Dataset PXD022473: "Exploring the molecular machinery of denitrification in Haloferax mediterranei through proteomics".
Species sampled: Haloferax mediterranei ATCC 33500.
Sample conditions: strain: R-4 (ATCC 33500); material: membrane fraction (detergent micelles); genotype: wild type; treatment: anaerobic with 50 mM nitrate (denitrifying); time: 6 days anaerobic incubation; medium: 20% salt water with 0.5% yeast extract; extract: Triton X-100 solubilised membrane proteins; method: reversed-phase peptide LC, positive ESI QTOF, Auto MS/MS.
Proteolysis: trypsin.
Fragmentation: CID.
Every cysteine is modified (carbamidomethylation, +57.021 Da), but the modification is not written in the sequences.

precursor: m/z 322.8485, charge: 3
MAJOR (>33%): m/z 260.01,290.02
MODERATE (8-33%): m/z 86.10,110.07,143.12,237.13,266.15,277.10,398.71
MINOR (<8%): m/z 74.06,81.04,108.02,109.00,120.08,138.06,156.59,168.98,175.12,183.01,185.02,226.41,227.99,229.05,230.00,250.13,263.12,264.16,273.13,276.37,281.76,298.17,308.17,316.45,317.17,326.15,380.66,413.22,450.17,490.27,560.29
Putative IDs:
1. GLHVFTHR | 90%
PTMs: none
Chemical formula: C44H67N15O10
Precursor mass error: +4.3 ppm
Explained intensity: 29%
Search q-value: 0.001
Neutral mass: 965.524 Da
Peptide ends: one end was not made by the enzyme
Order not fixed by the main ion series: G1-L2
Identified fragments: T immonium 74.06, L/I immonium 86.10, H immonium 110.07, F immonium 120.08, a2 143.12, y2²⁺ 156.59, y1 175.12, y6³⁺ 266.15, b3 308.17, prec-NH3³⁺ 317.17, y6²⁺ 398.71, y3 413.22, y4 560.29